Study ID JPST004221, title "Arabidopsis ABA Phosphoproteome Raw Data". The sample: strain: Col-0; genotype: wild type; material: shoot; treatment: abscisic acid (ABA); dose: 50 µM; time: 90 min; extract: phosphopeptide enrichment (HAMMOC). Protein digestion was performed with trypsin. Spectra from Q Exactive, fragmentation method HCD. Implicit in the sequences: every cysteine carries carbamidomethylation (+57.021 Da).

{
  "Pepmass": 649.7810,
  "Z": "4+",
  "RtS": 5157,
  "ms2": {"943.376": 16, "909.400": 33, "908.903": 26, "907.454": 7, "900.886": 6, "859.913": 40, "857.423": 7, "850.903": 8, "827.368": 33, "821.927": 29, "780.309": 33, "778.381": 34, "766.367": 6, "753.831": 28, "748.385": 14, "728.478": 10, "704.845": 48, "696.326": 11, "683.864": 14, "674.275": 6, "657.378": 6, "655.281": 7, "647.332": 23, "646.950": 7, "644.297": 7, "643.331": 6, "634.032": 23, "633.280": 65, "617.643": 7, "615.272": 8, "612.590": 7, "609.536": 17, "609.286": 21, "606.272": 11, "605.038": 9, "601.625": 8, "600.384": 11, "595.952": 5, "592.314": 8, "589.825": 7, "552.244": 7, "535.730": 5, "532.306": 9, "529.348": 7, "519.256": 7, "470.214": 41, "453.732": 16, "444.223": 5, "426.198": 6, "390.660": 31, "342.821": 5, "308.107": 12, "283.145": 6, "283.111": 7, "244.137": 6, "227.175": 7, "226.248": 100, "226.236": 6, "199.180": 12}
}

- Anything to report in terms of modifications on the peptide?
  Yes, the peptide is modified: oxidation on M7 and phosphorylation on S14.

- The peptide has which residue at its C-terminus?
  It is arginine (R).

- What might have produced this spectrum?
  * HGGFAYM[Oxidation]YFDDDES[Phospho]HKAIQLR (prob. 0.99)

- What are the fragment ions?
  y4 = 529.348, y5 = 600.384, y6 = 728.478, y11^2+ = 696.326, y12^2+ = 753.831, y13^2+ = 827.368, y14^2+ = 908.903, y14^3+ = 606.272, y15^3+ = 655.281, b5 = 470.214, b6 = 633.280, b7 = 780.309, b7^2+ = 390.660, b8 = 943.376, y9-H3PO4^2+ = 532.306, y10-H3PO4^2+ = 589.825, y11-H3PO4^2+ = 647.332, y12-H3PO4^2+ = 704.845, y13-H3PO4^2+ = 778.381, y14-H3PO4^2+ = 859.913, b6-H2O = 615.272, y14^2+ iso1 = 909.400

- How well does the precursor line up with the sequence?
  That is an error of +2.3 ppm, since the calculated m/z is 649.7795.

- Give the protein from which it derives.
  Ammonium transporter 1 member 1 (AMT1-1, P54144), residues 462 to 482.